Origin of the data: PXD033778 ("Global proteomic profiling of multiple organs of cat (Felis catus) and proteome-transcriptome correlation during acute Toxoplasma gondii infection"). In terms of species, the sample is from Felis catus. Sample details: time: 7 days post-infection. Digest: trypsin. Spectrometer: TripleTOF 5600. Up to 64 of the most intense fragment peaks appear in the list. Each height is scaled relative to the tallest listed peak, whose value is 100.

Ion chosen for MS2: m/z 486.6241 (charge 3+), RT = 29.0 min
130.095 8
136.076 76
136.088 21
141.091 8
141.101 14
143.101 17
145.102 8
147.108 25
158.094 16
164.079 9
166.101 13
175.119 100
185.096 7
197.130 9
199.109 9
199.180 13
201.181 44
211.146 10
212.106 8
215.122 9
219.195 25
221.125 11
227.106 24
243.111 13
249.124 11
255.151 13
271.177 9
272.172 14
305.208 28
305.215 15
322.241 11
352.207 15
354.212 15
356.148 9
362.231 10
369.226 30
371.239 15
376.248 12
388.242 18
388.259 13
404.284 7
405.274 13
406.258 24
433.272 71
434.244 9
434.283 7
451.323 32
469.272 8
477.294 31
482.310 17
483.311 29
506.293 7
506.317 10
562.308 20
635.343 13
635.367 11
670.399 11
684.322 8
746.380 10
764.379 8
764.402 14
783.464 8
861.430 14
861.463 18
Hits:
1. [+304.2054]-EQLLVAEPVR (prob. 70%)
2. [+304.2054]-TASAEEIK[+304.2054] selected as M+1 (prob. 5%)
Observed mass: 1456.850 Da
Explained peaks (best match): 175.119 [y1] | 406.258 [a1] | 562.308 [b2] | 158.094 [y1-NH3] | 354.212 [y3-NH3] | 371.239 [y3] | 670.399 [y6] | 783.464 [y7]